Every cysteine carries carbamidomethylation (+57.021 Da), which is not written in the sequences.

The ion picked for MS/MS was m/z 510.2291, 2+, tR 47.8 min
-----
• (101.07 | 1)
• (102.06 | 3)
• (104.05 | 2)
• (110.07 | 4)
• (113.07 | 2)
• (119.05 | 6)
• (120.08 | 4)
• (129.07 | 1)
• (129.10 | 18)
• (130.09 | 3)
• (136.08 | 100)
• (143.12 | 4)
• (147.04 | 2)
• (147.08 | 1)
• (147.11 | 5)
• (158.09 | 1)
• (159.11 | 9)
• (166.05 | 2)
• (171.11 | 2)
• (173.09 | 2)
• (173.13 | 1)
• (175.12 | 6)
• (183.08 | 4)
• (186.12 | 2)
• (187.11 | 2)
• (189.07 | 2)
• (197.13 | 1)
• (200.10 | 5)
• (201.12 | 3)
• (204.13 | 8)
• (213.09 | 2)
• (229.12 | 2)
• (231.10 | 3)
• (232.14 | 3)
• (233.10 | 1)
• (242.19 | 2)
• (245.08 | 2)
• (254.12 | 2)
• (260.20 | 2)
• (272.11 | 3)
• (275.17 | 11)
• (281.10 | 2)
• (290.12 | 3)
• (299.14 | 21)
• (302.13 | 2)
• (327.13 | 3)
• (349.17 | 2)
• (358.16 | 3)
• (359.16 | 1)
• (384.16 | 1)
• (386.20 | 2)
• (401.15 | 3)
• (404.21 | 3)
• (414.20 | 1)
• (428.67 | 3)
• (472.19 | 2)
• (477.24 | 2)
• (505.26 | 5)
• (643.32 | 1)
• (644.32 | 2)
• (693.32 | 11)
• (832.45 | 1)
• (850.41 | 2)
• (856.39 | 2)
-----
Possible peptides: {"YYGMTEAGK": 0.99}
Modifications: none
Calculated monoisotopic mass: 1018.4430 Da
Matched intensity: 69%
Cleavages seen: 8 of 8
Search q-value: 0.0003
Order not shown by the fragments: none
Assigned peaks: 101.07 int. AG-CO | 102.06 immonium E | 104.05 immonium M | 129.07 int. AG | 129.10 y1-H2O | 130.09 y1-NH3 | 136.08 immonium Y | 147.11 y1 | 186.12 y2-H2O | 187.11 y2-NH3 | 189.07 int. GM | 204.13 y2 | 213.09 int. TE-H2O | 231.10 int. TE | 233.10 int. MT | 272.11 int. GMT-H2O | 275.17 y3 | 290.12 int. GMT | 299.14 a2 | 302.13 int. TEA | 327.13 b2 | 359.16 int. TEAG | 384.16 b3 | 386.20 y4-H2O | 404.21 y4 | 505.26 y5 | 693.32 y7 | 856.39 y8

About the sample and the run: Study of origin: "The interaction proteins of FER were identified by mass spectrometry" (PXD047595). The sample was obtained from Arabidopsis thaliana. Cleavage enzyme: trypsin. Instrument and fragmentation method: Q Exactive Plus, HCD.